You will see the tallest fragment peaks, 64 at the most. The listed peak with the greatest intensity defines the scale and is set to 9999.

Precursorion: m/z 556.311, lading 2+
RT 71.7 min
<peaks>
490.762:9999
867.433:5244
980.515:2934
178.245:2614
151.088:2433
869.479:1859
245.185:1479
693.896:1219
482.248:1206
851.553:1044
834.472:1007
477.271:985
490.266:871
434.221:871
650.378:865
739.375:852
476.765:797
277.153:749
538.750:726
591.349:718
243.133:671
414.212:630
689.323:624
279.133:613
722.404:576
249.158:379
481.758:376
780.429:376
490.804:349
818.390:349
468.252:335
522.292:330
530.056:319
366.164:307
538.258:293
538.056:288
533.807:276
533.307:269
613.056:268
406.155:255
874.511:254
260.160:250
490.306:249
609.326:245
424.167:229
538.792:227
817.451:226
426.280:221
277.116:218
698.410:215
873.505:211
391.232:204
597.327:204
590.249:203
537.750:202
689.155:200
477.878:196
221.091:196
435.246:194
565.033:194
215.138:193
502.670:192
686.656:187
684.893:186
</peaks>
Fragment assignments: 245.19 = y2, 249.16 = a2, 277.15 = b2, 414.21 = b3, 434.22 = b7(2+), 481.76 = b8-H2O(2+), 482.25 = b8-NH3(2+), 490.76 = b8(2+), 698.41 = y6, 739.38 = b6, 817.45 = y7-H2O, 867.43 = b7, 980.52 = b8
First choice: IYHPDIQLL
Chance of being right: 99%
Modifications: none
Calculated mass: 1110.6073 Da
Matched intensity: 49%
Organism: Homo sapiens
Measured neutral mass: 1110.607 Da
Further peaks fit a co-eluting peptide: KYVTVYNLI, charge 2, m/z 556.82; its peaks: 391.23 = b3, 522.29 = y4, 591.35 = b5, 722.40 = y6

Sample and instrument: The analysed material came from Homo sapiens. The sample: material: CD34-enriched hematopoietic progenitor cells from mobilized blood; clinical group: benign (no hematological malignancy); extract: HLA class I peptides (W6/32 immunoaffinity); method: nano-LC-MS/MS, Orbitrap Fusion Lumos, CID, positive. Note that the peptides were measured with no protease digestion. Fragmentation by CID.